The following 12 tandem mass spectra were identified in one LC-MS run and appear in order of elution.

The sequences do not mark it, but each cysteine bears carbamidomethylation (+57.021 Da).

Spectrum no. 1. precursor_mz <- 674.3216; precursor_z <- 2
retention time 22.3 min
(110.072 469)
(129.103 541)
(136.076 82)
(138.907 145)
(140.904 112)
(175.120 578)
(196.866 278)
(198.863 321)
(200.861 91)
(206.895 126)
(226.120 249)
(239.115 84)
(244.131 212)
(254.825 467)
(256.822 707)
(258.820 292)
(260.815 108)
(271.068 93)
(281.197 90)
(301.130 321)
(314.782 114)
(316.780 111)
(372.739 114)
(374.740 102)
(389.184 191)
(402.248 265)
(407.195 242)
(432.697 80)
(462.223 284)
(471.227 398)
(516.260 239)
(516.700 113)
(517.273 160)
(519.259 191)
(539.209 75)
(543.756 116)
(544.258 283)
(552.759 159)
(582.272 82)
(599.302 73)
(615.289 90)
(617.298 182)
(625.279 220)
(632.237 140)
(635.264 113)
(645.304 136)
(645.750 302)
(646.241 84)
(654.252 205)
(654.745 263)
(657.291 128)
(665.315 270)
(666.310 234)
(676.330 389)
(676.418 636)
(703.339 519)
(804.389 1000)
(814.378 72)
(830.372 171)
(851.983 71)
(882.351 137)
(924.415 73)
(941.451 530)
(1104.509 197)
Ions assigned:
m/z 804.389: y7
m/z 175.120: y1
m/z 941.451: y8
m/z 703.339: y6
m/z 110.072: immonium H
m/z 471.227: y8 2+
m/z 301.130: YH internal
m/z 462.223: y8-H2O 2+
m/z 544.258: b4
m/z 665.315: precursor-H2O 2+
m/z 402.248: y3
m/z 226.120: b2-H2O
m/z 407.195: b3
m/z 516.260: a4
m/z 244.131: b2
m/z 1104.509: y9
m/z 389.184: b3-H2O
m/z 517.273: y4
m/z 552.759: y9 2+
m/z 645.304: b5
m/z 543.756: y9-H2O 2+
m/z 239.115: HT internal
m/z 136.076: immonium Y
m/z 924.415: y8-NH3
Top hit: DKYHTGEDNIR (confident)
Organism: Candida albicans

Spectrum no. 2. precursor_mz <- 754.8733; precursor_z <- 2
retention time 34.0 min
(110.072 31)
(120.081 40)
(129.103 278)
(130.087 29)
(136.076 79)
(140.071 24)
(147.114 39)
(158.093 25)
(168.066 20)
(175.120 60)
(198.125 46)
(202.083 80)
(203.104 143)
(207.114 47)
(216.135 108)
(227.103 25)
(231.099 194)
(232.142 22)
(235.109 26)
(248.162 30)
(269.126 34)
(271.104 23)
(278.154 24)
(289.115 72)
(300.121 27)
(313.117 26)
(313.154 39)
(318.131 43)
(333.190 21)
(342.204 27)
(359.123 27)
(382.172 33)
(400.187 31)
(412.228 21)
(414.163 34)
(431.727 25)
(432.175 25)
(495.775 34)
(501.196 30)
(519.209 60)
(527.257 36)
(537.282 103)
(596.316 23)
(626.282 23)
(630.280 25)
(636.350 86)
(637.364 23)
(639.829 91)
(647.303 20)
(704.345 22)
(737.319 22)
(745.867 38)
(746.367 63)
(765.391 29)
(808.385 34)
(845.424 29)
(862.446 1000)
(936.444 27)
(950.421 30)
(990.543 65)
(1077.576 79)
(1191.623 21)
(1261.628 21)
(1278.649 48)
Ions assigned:
m/z 862.446: y8
m/z 231.099: b2
m/z 203.104: a2
m/z 216.135: SK internal
m/z 537.282: y5
m/z 639.829: y12 2+
m/z 636.350: y6
m/z 202.083: SN internal
m/z 1077.576: y10
m/z 289.115: SNS internal
m/z 990.543: y9
m/z 746.367: precursor-NH3 2+
m/z 175.120: y1
m/z 519.209: b5
m/z 1278.649: y12
m/z 198.125: SK-H2O internal
m/z 318.131: b3
m/z 120.081: immonium F
m/z 745.867: precursor-H2O 2+
m/z 414.163: b4-H2O
m/z 495.775: y9 2+
m/z 501.196: b5-H2O
m/z 845.424: y8-NH3
m/z 765.391: y7
m/z 300.121: b3-H2O
m/z 431.727: y8 2+
m/z 158.093: y1-NH3
m/z 227.103: PE internal
m/z 630.280: b6-NH3
m/z 432.175: b4
m/z 596.316: y11 2+
m/z 271.104: SNS-H2O internal
m/z 704.345: y13 2+
m/z 232.142: y2
m/z 1261.628: y12-NH3
m/z 333.190: y3
m/z 1191.623: y11
m/z 647.303: b6
Top hit: TESNSKPEVGFTGR (confident)
Organism: Candida albicans

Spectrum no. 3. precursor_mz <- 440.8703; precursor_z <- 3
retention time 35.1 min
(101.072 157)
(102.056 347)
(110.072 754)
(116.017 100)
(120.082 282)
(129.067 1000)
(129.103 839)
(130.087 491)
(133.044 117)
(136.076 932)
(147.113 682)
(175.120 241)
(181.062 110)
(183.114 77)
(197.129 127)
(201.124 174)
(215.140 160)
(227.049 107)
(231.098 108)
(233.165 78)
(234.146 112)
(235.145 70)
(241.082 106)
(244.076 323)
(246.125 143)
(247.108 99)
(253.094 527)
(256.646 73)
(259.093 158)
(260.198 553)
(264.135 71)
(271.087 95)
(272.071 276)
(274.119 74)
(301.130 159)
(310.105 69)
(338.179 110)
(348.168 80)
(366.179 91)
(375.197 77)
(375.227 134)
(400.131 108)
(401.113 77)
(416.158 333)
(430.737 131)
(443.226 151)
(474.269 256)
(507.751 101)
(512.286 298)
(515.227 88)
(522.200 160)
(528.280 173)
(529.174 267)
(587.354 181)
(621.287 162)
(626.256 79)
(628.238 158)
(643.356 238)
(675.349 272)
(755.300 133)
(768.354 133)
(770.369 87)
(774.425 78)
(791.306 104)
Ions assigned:
m/z 136.076: immonium Y
m/z 129.103: y1-H2O
m/z 110.072: immonium H
m/z 147.113: y1
m/z 260.198: y2
m/z 253.094: HD internal
m/z 130.087: y1-NH3
m/z 102.056: immonium E
m/z 416.158: YHD internal
m/z 512.286: y4
m/z 272.071: b2-NH3
m/z 675.349: y5
m/z 529.174: b4-H2O
m/z 522.200: b8-H2O 2+
m/z 301.130: YH internal
m/z 628.238: b5-H2O
m/z 259.093: EE internal
m/z 101.072: a1
m/z 443.226: y7-H2O 2+
m/z 375.227: y3
m/z 133.044: immonium C(cam)
m/z 338.179: y5 2+
m/z 400.131: b3-H2O
m/z 231.098: EE-CO internal
m/z 241.082: EE-H2O internal
m/z 791.306: b6-H2O
m/z 507.751: y8-H2O 2+
m/z 271.087: b2-H2O
m/z 366.179: HDL internal
m/z 515.227: VYHD internal
m/z 774.425: y6
m/z 401.113: b3-NH3
m/z 256.646: y4 2+
Top hit: QCEEVYHDLK (confident)
Organism: Candida albicans

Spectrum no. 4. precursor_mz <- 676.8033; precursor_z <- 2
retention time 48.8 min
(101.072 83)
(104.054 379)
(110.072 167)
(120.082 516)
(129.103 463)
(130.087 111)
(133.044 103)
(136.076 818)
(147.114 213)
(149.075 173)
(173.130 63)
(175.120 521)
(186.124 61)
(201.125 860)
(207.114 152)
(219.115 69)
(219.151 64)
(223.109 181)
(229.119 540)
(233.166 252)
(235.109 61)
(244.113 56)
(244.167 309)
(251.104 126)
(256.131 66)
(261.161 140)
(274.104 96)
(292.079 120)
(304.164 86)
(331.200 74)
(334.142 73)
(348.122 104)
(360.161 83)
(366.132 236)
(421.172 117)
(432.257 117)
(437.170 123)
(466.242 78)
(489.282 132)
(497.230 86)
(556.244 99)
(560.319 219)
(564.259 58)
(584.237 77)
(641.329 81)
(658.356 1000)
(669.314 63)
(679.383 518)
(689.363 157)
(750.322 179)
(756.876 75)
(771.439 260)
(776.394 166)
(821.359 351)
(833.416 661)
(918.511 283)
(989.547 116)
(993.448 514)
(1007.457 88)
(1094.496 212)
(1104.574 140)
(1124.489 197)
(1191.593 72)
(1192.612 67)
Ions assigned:
m/z 201.125: a2
m/z 833.416: y8
m/z 229.119: b2
m/z 175.120: y1
m/z 993.448: y9
m/z 104.054: immonium M
m/z 560.319: y5
m/z 1124.489: y10
m/z 776.394: y7
m/z 689.363: y6
m/z 489.282: y4
m/z 133.044: immonium C(cam)
m/z 274.104: GSE internal
m/z 497.230: y9 2+
m/z 360.161: b3
m/z 101.072: immonium Q
Top hit: DIMCGSEASQVR (confident)
Organism: Candida albicans

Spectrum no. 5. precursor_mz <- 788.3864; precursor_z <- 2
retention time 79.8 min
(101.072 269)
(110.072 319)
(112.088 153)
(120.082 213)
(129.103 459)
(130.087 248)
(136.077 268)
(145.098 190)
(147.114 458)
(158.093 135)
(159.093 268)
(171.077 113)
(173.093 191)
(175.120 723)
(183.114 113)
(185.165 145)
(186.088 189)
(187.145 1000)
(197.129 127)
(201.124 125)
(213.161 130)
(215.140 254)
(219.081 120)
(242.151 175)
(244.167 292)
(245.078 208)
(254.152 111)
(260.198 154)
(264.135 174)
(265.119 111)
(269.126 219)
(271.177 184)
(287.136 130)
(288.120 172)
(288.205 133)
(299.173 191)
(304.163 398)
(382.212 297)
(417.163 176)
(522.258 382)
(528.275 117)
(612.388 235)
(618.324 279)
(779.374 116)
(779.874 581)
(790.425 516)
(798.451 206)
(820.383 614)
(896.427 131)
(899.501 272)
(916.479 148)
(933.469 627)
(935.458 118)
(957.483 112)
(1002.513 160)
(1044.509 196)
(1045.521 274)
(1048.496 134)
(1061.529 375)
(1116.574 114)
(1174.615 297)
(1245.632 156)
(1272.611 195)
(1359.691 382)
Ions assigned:
m/z 175.120: y1
m/z 779.874: precursor-NH3 2+
m/z 304.163: y2
m/z 382.212: b3-NH3
m/z 101.072: immonium Q
m/z 159.093: immonium W
m/z 1272.611: b10
m/z 112.088: immonium R-NH3
m/z 158.093: y1-NH3
m/z 1048.496: y8
m/z 287.136: y2-NH3
m/z 528.275: b4
m/z 779.374: precursor-H2O 2+
m/z 957.483: b8
Top hit: RLEEIGQMWEER (fairly confident)
Organism: Candida albicans
Probably mixed in: TIGGALQISDNSELR, charge 2, m/z 787.41; its peaks: b2 215.140, y2 288.205, y5 618.324, y7 820.383, y8 933.469, y9 1061.529, y10 1174.615, y13 1359.691

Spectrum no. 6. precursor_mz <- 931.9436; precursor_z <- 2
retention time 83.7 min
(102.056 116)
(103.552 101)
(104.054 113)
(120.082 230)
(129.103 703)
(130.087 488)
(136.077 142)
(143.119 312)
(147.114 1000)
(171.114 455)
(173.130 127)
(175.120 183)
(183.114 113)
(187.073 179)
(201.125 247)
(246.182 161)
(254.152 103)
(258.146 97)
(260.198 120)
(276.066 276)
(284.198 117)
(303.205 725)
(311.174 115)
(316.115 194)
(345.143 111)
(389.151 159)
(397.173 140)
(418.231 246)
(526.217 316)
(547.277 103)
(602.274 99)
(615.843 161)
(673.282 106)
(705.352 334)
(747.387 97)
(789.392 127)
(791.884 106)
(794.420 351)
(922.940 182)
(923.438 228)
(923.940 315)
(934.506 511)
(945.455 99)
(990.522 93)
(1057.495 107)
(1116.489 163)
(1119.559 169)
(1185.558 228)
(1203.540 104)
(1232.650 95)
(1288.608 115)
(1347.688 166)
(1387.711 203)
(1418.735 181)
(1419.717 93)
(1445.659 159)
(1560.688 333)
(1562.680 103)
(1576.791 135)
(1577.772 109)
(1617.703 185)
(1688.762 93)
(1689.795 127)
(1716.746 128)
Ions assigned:
m/z 147.114: y1
m/z 303.205: y3
m/z 129.103: y1-H2O
m/z 130.087: y1-NH3
m/z 794.420: y14 2+
m/z 1560.688: b13
m/z 923.940: precursor-NH3 2+ isotope
m/z 276.066: b2
m/z 201.125: LS internal
m/z 418.231: y4
m/z 923.438: precursor-NH3 2+
m/z 1617.703: b14
m/z 922.940: precursor-H2O 2+
m/z 1116.489: b9
m/z 615.843: y11 2+
m/z 246.182: y2
m/z 389.151: b3
m/z 1445.659: b12
m/z 1716.746: b15
m/z 173.130: LS-CO internal
m/z 102.056: immonium E
m/z 183.114: LS-H2O internal
m/z 1203.540: b10
m/z 547.277: y5
m/z 602.274: b10 2+
m/z 747.387: y7
Top hit: CDLEDDRVLSIEDGVK (fairly confident)
Organism: Candida albicans

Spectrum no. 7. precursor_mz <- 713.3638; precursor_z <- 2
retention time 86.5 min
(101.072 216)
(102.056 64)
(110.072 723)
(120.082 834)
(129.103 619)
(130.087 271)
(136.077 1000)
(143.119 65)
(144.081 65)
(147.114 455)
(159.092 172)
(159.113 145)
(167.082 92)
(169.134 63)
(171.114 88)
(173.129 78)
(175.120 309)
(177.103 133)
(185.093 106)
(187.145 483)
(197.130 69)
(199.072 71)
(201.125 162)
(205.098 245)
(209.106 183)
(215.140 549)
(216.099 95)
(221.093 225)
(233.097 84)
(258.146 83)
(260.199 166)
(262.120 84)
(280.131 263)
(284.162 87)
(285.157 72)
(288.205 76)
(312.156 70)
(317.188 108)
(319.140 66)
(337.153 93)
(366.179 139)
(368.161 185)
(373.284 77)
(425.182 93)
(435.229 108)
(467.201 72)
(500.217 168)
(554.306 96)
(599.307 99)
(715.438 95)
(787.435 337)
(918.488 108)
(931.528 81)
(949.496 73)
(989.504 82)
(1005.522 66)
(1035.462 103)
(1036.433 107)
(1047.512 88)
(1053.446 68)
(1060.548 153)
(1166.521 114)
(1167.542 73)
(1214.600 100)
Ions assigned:
m/z 110.072: immonium H
m/z 129.103: y1-H2O
m/z 147.114: y1
m/z 130.087: y1-NH3
m/z 101.072: a2
m/z 159.092: immonium W
m/z 260.199: y2
m/z 1166.521: b11
m/z 931.528: y8
m/z 373.284: y3
m/z 1053.446: b10
m/z 102.056: immonium E
Top hit: GANDHGWESVLLK (fairly confident)
Organism: Candida albicans

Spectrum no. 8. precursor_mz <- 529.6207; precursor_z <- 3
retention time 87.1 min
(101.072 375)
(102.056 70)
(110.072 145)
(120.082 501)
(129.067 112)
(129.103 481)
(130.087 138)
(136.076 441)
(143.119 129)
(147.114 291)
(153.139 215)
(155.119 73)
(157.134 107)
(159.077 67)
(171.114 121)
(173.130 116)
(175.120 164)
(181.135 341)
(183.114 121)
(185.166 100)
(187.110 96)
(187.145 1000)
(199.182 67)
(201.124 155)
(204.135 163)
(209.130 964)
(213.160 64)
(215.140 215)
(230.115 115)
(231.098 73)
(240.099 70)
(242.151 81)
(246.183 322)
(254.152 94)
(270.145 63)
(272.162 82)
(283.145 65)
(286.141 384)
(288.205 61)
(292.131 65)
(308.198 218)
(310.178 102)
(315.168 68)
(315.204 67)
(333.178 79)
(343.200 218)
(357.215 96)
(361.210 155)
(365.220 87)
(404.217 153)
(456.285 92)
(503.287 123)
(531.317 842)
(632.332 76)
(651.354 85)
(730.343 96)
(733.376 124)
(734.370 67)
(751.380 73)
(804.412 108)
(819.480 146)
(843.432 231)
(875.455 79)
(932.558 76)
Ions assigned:
m/z 129.103: y1-H2O
m/z 101.072: immonium Q
m/z 147.114: y1
m/z 343.200: b4
m/z 204.135: y2
m/z 201.124: b2
m/z 404.217: y4
m/z 130.087: y1-NH3
m/z 733.376: y7
m/z 503.287: y5
m/z 183.114: b2-H2O
m/z 173.130: a2
m/z 230.115: SAA internal
m/z 804.412: y8
m/z 187.110: y2-NH3
m/z 254.152: b3-H2O
m/z 456.285: b5
m/z 272.162: b3
m/z 333.178: y3
m/z 875.455: y9
m/z 632.332: y6
m/z 102.056: immonium E
m/z 315.168: y3-H2O
m/z 315.204: a4
Top hit: LSAAIQQAATEVAEGK (confident)
Organism: Candida albicans

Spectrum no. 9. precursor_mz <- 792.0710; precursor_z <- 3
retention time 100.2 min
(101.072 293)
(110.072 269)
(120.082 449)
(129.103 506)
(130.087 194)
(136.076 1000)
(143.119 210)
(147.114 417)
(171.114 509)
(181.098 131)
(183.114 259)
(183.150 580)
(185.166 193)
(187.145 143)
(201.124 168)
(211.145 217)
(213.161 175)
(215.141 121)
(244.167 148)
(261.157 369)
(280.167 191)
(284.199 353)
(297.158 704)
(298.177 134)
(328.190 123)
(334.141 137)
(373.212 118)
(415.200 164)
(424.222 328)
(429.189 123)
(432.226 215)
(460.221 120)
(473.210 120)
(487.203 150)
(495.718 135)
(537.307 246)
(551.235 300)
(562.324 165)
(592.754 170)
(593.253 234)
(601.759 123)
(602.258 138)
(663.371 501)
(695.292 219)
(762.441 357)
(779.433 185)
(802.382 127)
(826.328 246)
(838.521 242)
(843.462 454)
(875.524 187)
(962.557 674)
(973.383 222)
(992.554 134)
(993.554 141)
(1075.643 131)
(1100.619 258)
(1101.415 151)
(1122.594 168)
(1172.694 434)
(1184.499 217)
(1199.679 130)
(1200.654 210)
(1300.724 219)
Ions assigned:
m/z 136.076: immonium Y
m/z 962.557: y9
m/z 183.150: PI-CO internal
m/z 129.103: y1-H2O
m/z 663.371: y6
m/z 120.082: immonium F
m/z 1172.694: y11
m/z 147.114: y1
m/z 762.441: y7
m/z 551.235: b8 2+
m/z 101.072: immonium Q
m/z 110.072: immonium H
m/z 183.114: IS-H2O internal
m/z 826.328: b6
m/z 593.253: b9-NH3 2+
m/z 695.292: b5
m/z 1184.499: b9-H2O
m/z 211.145: PI internal
m/z 130.087: y1-NH3
m/z 185.166: LV-CO internal
m/z 280.167: PIS-H2O internal
m/z 875.524: y8
m/z 213.161: LV internal
m/z 592.754: b9-H2O 2+
m/z 201.124: IS internal
m/z 562.324: y5
m/z 487.203: b7 2+
m/z 187.145: TI-CO internal
m/z 602.258: b9 2+ isotope
m/z 298.177: PIS internal
m/z 1075.643: y10
m/z 429.189: b3
m/z 601.759: b9 2+
m/z 215.141: TI internal
m/z 373.212: y7-NH3 2+
Top hit: YQHHEMFQTPISLVTSNTIK (confident)
Organism: Candida albicans

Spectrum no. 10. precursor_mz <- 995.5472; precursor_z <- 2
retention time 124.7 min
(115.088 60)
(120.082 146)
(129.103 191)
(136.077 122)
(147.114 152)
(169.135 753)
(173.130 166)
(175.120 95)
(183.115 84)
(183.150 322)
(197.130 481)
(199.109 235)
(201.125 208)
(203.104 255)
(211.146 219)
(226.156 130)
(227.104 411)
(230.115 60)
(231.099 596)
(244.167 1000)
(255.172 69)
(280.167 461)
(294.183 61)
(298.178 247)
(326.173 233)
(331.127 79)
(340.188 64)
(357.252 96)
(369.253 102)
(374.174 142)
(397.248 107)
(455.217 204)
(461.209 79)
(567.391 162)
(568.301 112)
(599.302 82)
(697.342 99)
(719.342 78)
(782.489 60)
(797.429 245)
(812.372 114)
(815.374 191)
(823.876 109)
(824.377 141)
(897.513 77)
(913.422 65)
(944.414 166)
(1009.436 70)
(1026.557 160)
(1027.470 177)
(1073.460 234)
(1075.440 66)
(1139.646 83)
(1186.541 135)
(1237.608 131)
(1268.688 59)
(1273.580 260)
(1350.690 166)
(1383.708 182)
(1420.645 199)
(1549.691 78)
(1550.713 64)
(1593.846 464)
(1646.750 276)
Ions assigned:
m/z 244.167: y2
m/z 1593.846: y14
m/z 280.167: b3-H2O
m/z 298.178: b3
m/z 797.429: y14 2+
m/z 326.173: PLD internal
m/z 201.125: b2
m/z 455.217: PLDE internal
m/z 129.103: y1-H2O
m/z 1383.708: y12
m/z 173.130: a2
m/z 567.391: y5
m/z 1026.557: y9
m/z 147.114: y1
m/z 226.156: y2-H2O
m/z 568.301: PLDEI internal
m/z 397.248: b4
m/z 369.253: a4
m/z 697.342: PLDEIE internal
m/z 357.252: y3
m/z 183.115: b2-H2O
m/z 1139.646: y10
m/z 331.127: DTN internal
m/z 897.513: y8
m/z 294.183: PVP internal
m/z 782.489: y7
m/z 1268.688: y11
Top hit: VTPVPLDEIEDTNPIIPK (confident)
Organism: Candida albicans
Probably mixed in: TELPEFSLEESEFNYR, charge 2, m/z 995.46; its peaks: y1 175.120, b2 231.099, y4 599.302, y6 815.374, y7 944.414, y8 1073.460, y9 1186.541, y10 1273.580, y11 1420.645, y12 1549.691, y13 1646.750

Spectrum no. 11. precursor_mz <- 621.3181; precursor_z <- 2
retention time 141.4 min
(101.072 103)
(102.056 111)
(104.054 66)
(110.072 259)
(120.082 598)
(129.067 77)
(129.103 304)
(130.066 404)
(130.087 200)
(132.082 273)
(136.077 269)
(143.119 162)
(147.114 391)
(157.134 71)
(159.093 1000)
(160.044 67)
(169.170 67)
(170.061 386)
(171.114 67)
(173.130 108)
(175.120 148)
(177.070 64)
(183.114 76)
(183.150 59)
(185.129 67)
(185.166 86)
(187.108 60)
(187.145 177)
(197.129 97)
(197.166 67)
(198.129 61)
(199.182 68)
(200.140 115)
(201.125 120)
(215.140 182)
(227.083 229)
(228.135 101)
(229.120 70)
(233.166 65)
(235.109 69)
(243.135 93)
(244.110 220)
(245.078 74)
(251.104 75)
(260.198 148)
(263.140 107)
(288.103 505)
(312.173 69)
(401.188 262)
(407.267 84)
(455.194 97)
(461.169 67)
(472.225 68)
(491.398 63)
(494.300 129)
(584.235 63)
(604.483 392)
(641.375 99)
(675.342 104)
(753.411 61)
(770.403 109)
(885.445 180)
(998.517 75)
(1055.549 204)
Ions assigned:
m/z 159.093: immonium W
m/z 120.082: immonium F
m/z 147.114: y1
m/z 129.103: y1-H2O
m/z 244.110: b2
m/z 1055.549: y9
m/z 130.087: y1-NH3
m/z 885.445: y7
m/z 260.198: y2
m/z 494.300: y4
m/z 102.056: immonium E
m/z 770.403: y6
m/z 641.375: y5
m/z 407.267: y3
m/z 998.517: y8
m/z 472.225: b4
Top hit: WGIDEFSFIK (confident)
Organism: Candida albicans

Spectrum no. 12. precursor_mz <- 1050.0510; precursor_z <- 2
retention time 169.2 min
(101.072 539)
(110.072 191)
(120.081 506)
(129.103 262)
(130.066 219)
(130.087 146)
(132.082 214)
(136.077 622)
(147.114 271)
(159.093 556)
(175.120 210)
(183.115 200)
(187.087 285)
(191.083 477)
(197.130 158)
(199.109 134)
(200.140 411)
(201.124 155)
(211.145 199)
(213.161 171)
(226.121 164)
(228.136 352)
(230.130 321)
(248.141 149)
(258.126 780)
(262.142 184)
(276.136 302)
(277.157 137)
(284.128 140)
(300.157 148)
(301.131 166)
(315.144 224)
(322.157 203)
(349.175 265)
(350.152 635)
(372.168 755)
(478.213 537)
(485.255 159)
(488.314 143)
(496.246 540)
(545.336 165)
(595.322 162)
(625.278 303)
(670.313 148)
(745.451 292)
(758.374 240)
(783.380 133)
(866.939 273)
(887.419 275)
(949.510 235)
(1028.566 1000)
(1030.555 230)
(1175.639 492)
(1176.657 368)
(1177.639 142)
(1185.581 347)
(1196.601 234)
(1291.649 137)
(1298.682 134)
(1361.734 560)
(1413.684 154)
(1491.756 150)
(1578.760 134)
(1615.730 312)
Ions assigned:
m/z 1028.566: y10
m/z 350.152: b2
m/z 136.077: immonium Y
m/z 1361.734: y13
m/z 159.093: immonium W
m/z 101.072: immonium Q
m/z 478.213: b3
m/z 120.081: immonium F
m/z 1175.639: y11
m/z 625.278: b4
m/z 745.451: y7
m/z 147.114: y1
m/z 129.103: y1-H2O
m/z 322.157: a2
m/z 545.336: y5
m/z 300.157: IGE internal
m/z 130.087: y1-NH3
m/z 488.314: y4
m/z 284.128: PGE internal
Top hit: YWQFISVFPGESIGEIVK (confident)
Organism: Candida albicans
Probably mixed in: AWNISDDLGQIEYVFSDK, charge 2, m/z 1050.50; its peaks: b2 258.126, y2 262.142, y3 349.175, b3 372.168, b4 485.255, y4 496.246, y6 758.374, y7 887.419, y10 1185.581

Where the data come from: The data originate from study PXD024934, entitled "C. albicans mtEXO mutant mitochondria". The sample analysed here came from Candida albicans. Sample conditions: material: isolated mitochondria; extract: FASP trypsin digest. The digesting enzyme was trypsin. Data were collected with HCD fragmentation on LTQ Orbitrap Elite.